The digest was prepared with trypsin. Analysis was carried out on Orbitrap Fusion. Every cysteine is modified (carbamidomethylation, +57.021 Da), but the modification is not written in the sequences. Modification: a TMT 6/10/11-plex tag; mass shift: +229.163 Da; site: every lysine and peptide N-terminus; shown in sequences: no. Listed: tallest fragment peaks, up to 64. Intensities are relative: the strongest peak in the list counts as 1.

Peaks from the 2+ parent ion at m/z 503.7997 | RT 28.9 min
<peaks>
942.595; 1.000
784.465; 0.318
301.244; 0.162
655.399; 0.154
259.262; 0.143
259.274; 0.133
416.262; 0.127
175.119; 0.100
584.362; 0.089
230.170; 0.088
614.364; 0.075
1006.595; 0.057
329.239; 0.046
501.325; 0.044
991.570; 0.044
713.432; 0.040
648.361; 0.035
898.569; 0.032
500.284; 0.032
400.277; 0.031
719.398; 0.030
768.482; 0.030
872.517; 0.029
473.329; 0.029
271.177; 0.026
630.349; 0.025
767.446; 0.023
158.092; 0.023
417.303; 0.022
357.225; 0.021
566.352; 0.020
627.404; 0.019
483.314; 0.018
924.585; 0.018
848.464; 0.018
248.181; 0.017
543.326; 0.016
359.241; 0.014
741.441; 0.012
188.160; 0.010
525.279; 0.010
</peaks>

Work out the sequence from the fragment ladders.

Precursor record: m/z 503.7997 | charge 2+ | neutral mass 1005.585 Da.

The b series goes from the N-terminus, and its starting value is a proton (1.007):
b1 329.239: +328.232 = V with the terminal +229.16
b2 400.277: +71.038 = A
b3 501.325: +101.048 = T
b4 648.361: +147.036 = M(+15.99)
b5 719.398: +71.037 = A
The gap from the last b ion to the whole peptide (MH+, less water) is 269.18, which corresponds to a gap (could be L/I + R, in either order)

What the steps support is VATM(+15.99)A(269.18 Da); they leave the rest open.

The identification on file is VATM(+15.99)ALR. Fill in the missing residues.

269.18 = LR (calculated 269.185)
Its calculated mass is 1005.584 Da, and the precursor gives 1005.585.

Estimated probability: 99%
Marked peaks: y1 at 175.119 | y3 at 359.241 | b1 at 329.239 | b2 at 400.277 | b3 at 501.325 | b4 at 648.361 | b5 at 719.398 | y1-NH3 at 158.092 | y2-NH3 at 271.177 | y5-CH4SO at 543.326 | y6-CH4SO at 614.364 | b3-H2O at 483.314 | b4-CH4SO at 584.362 | b4-H2O at 630.349 | b5-CH4SO at 655.399 | b6-CH4SO at 768.482 | a1 at 301.244 | a3 at 473.329 | parent at 1006.595 | whole tag at 230.170